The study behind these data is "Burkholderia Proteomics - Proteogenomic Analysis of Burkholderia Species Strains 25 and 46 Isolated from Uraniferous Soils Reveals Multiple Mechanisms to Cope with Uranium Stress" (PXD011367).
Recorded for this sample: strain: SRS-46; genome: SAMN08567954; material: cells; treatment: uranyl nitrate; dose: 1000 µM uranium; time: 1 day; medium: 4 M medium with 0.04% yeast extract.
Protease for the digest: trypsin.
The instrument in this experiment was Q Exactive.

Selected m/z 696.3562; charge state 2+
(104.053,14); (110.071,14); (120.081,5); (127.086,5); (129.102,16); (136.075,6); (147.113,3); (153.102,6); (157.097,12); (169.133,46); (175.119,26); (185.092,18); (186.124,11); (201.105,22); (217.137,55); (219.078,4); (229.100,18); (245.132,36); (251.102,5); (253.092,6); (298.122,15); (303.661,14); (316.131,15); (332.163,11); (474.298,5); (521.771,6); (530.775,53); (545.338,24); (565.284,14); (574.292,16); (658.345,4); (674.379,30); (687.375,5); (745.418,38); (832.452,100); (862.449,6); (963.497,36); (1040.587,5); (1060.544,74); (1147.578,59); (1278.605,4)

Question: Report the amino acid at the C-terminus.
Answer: Arginine [R].

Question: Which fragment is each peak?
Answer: 175.119 (y1 +R), 474.298 (y4 +TVV), 545.338 (y5 +A), 674.379 (y6 +E), 745.418 (y7 +A), 832.452 (y8 +S), 963.497 (y9 +M), 1060.544 (y10 +P), 530.775 (y10(2+)), 1147.578 (y11 +S), 574.292 (y11(2+)), 1278.605 (y12 +M), 245.132 (b2 +LM), 332.163 (b3 +S), 521.771 (y10-18(2+)), 565.284 (y11-18(2+)), 217.137 (a2), 157.097 (SP-28 internal), 185.092 (SP internal), 201.105 (PM-28 internal), 219.078 (MS internal), 229.100 (PM internal), 298.122 (MSP-18 internal), 316.131 (MSP internal), 104.053 (immonium M)

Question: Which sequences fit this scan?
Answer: LMSPMSAEATVVR - 99%

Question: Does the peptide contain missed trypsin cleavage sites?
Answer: No site was missed.